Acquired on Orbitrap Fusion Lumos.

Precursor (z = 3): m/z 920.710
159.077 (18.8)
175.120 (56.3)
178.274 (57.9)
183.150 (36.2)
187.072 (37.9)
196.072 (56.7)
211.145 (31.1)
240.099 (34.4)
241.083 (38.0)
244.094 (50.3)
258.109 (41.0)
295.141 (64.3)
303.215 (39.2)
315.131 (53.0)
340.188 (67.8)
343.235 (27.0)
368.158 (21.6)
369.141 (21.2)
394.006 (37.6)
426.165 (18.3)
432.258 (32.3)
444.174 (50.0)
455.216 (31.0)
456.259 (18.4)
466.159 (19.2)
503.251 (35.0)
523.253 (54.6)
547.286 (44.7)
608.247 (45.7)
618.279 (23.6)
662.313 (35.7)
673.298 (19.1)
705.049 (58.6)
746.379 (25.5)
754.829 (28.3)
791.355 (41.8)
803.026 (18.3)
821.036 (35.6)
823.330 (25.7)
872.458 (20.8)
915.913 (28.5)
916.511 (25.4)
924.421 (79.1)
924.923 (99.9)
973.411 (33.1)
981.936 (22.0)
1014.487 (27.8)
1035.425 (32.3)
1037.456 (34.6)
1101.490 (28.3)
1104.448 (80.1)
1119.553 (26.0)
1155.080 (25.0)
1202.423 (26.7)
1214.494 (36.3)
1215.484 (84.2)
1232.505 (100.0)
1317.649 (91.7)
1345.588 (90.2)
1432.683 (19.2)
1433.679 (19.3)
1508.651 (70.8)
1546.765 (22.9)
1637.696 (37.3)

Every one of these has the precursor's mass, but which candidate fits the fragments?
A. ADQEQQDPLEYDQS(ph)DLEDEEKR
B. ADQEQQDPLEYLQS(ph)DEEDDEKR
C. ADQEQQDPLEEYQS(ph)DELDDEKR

B (ADQEQQDPLEYLQS(ph)DEEDDEKR). Match counts for b and y ions: 7 for A, 12 for B and 9 for C.

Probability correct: 0.99
Ions assigned: 175.12 = y1 +R, 303.22 = y2 +K, 432.26 = y3 +E, 547.29 = y4 +D, 662.31 = y5 +D, 791.36 = y6 +E, 1035.43 = y8 +DE, 1202.42 = y9 +S(ph), 973.41 = y15 2+, 187.07 = b2 +AD, 315.13 = b3 +Q, 444.17 = b4 +E, 1104.45 = y9-H3PO4, 1232.51 = y10-H3PO4, 1345.59 = y11-H3PO4, 673.30 = y11-H3PO4 2+, 1508.65 = y12-H3PO4, 754.83 = y12-H3PO4 2+, 1637.70 = y13-H3PO4, 924.42 = y15-H3PO4 2+, 981.94 = y16-H3PO4 2+, 1214.49 = y19-H2O 2+, 426.17 = b4-H2O, 159.08 = a2, 183.15 = internal-PL-CO, 211.15 = internal-PL, 240.10 = internal-QE-H2O, 244.09 = internal-DQ, 258.11 = internal-QE, 340.19 = internal-PLE, 455.22 = internal-DPLE, 503.25 = internal-PLEY, 924.92 = y15-H3PO4 2+ isotope